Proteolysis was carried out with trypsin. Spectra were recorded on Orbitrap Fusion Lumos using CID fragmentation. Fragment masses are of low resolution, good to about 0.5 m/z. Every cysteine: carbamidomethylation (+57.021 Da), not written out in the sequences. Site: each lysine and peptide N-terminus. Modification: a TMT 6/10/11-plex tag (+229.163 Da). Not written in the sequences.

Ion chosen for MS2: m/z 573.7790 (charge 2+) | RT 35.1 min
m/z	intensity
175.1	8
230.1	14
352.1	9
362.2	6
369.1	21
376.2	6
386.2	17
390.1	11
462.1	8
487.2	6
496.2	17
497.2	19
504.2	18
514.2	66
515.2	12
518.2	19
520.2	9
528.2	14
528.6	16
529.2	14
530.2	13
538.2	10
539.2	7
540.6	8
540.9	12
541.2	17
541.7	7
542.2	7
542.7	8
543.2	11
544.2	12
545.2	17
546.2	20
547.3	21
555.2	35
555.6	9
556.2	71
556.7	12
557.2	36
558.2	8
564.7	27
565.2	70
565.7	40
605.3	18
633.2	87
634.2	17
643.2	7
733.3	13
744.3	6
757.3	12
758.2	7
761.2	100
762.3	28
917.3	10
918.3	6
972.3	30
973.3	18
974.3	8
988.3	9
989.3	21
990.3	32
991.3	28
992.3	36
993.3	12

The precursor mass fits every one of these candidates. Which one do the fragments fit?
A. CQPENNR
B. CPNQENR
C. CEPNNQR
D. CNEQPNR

D (CNEQPNR). Matched b and y ions by option: 6 for A, 6 for B, 4 for C and 10 for D.

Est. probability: 98%
Peaks accounted for: {"y1": 175.1, "a1": 362.2, "y3-NH3": 369.1, "y3": 386.2, "b1": 390.1, "b2-NH3": 487.2, "y4-NH3": 497.2, "b2": 504.2, "y4": 514.2, "y4 M+1": 515.2, "p-H2O²⁺": 564.7, "p-NH3²⁺": 565.7, "a3": 605.3, "b3": 633.2, "b3 M+1": 634.2, "y5": 643.2, "a4": 733.3, "b4-NH3": 744.3, "y6": 757.3, "y6 M+1": 758.2, "b4": 761.2, "b4 M+1": 762.3, "b6": 972.3, "b6 M+1": 973.3}